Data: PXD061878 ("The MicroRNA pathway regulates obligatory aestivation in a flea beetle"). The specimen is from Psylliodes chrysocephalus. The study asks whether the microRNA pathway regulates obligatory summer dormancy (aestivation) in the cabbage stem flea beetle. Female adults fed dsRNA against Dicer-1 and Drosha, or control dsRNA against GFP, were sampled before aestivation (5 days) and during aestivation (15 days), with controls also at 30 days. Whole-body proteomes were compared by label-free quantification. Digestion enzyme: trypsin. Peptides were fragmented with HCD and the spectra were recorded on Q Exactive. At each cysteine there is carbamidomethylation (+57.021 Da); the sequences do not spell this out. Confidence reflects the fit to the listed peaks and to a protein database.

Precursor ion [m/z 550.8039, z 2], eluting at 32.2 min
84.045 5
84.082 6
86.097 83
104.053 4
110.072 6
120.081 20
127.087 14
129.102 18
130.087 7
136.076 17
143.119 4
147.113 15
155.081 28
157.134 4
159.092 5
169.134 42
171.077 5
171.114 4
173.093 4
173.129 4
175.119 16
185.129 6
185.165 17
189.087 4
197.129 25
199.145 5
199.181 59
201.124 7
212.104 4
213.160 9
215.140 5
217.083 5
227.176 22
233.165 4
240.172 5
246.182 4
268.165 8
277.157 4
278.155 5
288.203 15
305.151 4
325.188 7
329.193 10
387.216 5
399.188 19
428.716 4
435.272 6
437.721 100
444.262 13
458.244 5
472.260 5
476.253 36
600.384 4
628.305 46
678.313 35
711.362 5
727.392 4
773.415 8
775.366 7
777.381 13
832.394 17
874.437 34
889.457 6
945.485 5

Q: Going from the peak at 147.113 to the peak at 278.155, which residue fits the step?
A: Difference 131.042, in line with methionine (M) (residue mass 131.040).

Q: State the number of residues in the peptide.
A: The peptide is 10 residues long.

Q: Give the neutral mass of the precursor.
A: A neutral mass of 1099.593 Da follows from (m/z − 1.00728) × 2.

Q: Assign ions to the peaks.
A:
84.08 → imm(K-NH3)
86.10 → imm(L/I)
104.05 → imm(M)
129.10 → y1-H2O
130.09 → y1-NH3
147.11 → y1
169.13 → internal-PV-CO
197.13 → internal-PV
199.18 → a2
227.18 → b2
278.16 → y2
399.19 → internal-PVSD
428.72 → y8-H2O++
437.72 → y8++
458.24 → y4-H2O
476.25 → y4
678.31 → y6
777.38 → y7
874.44 → y8

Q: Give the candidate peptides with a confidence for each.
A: LIPVSDPTMK
Match probability: 99%